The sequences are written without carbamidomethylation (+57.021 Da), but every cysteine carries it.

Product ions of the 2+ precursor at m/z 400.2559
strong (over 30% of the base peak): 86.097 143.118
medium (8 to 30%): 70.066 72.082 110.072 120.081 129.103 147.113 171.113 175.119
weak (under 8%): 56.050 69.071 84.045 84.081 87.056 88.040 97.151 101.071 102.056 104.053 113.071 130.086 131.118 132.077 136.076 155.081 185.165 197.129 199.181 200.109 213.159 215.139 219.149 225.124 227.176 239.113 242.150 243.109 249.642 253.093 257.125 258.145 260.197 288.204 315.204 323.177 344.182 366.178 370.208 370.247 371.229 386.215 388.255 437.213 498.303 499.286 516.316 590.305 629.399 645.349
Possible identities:
  GLLQQIK, 90%
  VAAGLQIK, 5%
PTMs: none; Calculated mass: 798.4963 Da; Precursor error: +1.1 ppm; Share of listed intensity explained: 61%; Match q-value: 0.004; From protein: Alpha-1,3-mannosyl-glycoprotein 2-beta-N-acetylglucosaminyltransferase (Mgat1, P27808); Residues: 70-76; Organism: Mus musculus; Stretches of unproven order: G1-L2
Peak annotations under the best match:
y1 147.11
y2 260.20
y3 388.26
y4 516.32
y5 629.40
y5++ 315.20
b2 171.11
y1-H2O 129.10
y1-NH3 130.09
y3-H2O 370.25
y3-NH3 371.23
y4-H2O 498.30
y4-NH3 499.29
a2 143.12
internal LL-CO 199.18
internal LL 227.18
internal LQ 242.15
internal QQ 257.13
internal LQQ 370.21
immonium Q-NH3 84.05
immonium K-NH3 84.08
immonium L/I 86.10
immonium Q 101.07

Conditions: Species: Mus musculus. Recorded for this sample: genotype: wild type. Proteins were proteolysed with trypsin. The method of fragmentation was HCD.